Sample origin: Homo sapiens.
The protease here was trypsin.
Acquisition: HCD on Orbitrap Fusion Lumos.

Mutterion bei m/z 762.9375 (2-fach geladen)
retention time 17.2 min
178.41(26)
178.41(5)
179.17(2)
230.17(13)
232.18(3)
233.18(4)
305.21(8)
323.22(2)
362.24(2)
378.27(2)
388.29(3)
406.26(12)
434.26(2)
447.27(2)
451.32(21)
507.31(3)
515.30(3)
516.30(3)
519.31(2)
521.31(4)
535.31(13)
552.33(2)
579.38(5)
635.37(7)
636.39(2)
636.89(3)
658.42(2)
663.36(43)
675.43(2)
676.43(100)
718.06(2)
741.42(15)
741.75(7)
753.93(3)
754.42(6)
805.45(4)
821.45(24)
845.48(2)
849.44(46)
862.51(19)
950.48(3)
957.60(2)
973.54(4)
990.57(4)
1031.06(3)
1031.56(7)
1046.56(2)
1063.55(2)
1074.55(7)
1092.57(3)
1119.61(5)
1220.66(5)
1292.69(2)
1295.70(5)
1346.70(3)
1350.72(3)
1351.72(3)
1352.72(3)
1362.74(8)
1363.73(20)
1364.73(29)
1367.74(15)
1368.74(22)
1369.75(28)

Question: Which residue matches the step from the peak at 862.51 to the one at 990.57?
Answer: Gap 128.06: glutamine (Q), residue mass 128.06.

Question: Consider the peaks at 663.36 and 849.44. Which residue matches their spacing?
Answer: Observed difference: 186.08. Matching residue: tryptophan (W). Residue mass: 186.08.

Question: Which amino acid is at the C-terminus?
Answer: K, lysine.

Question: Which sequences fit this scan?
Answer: [+304.2071]-TEQWPQK[+304.2071] (confident)

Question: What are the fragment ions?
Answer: 305.21 (cleaved tag), 378.27 (a1), 406.26 (b1), 451.32 (y1), 507.31 (a2), 535.31 (b2), 579.38 (y2), 635.37 (a3), 658.42 (y3-18), 663.36 (b3), 676.43 (y3), 753.93 (precursor-18^2), 754.42 (precursor-17^2), 821.45 (a4), 845.48 (y4-17), 849.44 (b4), 862.51 (y4), 973.54 (y5-17), 990.57 (y5), 1046.56 (a6), 1074.55 (b6), 1119.61 (y6)